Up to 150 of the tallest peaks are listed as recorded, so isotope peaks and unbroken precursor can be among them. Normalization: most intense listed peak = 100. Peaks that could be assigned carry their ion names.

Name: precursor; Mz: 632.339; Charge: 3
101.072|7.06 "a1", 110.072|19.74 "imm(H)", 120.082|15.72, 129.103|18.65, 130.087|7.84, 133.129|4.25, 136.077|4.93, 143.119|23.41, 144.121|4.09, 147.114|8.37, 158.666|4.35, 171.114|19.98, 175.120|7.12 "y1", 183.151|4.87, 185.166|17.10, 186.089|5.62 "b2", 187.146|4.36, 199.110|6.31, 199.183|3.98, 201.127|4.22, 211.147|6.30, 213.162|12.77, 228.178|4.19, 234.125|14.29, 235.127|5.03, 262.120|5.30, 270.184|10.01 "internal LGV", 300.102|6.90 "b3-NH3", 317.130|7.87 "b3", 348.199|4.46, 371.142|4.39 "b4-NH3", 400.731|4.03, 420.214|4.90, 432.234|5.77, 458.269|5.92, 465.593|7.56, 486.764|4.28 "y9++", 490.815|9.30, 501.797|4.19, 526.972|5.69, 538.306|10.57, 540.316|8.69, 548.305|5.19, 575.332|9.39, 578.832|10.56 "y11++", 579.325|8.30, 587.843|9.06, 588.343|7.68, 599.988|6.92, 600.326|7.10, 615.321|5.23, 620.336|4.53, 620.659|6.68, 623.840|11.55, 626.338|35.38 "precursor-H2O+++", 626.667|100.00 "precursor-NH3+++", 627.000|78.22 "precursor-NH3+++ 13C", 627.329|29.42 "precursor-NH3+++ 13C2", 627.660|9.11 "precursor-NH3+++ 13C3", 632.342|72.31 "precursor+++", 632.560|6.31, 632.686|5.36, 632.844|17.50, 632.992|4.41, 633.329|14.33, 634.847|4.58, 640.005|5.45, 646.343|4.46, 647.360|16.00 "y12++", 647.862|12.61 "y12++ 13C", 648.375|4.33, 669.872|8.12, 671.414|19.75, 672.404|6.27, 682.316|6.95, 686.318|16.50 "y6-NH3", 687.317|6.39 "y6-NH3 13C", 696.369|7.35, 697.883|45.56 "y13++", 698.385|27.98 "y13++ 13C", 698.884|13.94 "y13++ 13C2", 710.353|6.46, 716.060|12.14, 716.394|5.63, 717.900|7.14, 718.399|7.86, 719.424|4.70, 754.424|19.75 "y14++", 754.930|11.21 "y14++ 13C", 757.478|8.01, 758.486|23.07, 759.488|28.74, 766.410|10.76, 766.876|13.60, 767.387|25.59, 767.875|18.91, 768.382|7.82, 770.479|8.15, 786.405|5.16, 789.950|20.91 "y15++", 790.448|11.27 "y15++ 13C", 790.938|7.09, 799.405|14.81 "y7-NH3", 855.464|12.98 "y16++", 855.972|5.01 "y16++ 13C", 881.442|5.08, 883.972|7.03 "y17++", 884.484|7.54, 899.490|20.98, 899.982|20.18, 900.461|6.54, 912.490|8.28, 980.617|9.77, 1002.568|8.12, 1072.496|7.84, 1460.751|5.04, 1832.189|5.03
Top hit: QGMALTHALGVIRDEAGR (prob. 99%)
Bond coverage: 9 of 17 | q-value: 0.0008 | Protein: Two-component system response regulator (C3Y92_11175, A0A4P6HNW4) | Location: 537-554 | Order not fixed by the main ion series: A8-L9, G10-G17

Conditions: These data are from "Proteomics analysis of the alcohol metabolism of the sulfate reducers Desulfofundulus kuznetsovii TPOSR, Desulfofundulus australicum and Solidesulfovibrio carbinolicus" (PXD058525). Sample details: material: cells; genotype: wild type; treatment: electron donor: ethanol; dose: 20 mM; medium: sulfate basal medium with cobalt and vitamin B12; time: mid-exponential phase. The peptides come from proteins digested with trypsin. Acquisition details: instrument Orbitrap Exploris 480, fragmentation HCD.